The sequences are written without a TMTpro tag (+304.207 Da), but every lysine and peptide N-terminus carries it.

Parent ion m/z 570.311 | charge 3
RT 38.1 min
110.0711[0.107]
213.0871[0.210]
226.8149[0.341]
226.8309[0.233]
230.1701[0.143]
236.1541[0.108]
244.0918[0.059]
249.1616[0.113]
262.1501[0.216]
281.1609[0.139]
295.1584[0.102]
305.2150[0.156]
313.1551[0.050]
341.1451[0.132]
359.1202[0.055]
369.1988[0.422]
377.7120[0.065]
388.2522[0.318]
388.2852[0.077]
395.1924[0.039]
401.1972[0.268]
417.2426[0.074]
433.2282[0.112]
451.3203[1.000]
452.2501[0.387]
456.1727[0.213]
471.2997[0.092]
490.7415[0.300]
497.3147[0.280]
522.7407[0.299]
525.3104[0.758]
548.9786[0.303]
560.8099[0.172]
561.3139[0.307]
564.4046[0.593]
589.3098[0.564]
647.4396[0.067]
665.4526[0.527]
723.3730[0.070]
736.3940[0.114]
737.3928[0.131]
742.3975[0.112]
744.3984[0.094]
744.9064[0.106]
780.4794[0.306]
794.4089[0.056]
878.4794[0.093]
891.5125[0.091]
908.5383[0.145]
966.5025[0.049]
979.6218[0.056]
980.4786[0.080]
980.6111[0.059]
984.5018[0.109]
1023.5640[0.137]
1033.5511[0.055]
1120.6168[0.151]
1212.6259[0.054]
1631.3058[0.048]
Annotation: 110.07 = immonium H; 213.09 = int(PD); 244.09 = int(DQ); 295.16 = b2^2; 305.22 = tag ion; 341.15 = int(PDQ); 359.12 = int(DQD); 401.20 = b4^2; 451.32 = y1; 452.25 = b1; 456.17 = int(PDQD); 522.74 = b6^2; 525.31 = b2-CH4SO; 548.98 = precursor-CH4SO^3; 560.81 = y7^2; 561.31 = a2; 564.40 = y2; 589.31 = b2; 647.44 = y3-H2O; 665.45 = y3; 737.39 = b4-CH4SO; 780.48 = y4; 891.51 = y5-NH3; 908.54 = y5; 980.48 = b6-CH4SO; 1023.56 = y6; 1120.62 = y7
Best match: M[Oxidation]HPDQDTLK
Assignment confidence: near certain, 99%
Modified residues: oxidation on M1
Chemical formula: C61[13C]14H123N15[15N]4O23S
Bonds covered: 8 of 8
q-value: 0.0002
Observed mass: 1707.911 Da
Order not shown by the fragments: none

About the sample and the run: Digested with trypsin. The instrument in this experiment was Orbitrap Fusion Lumos.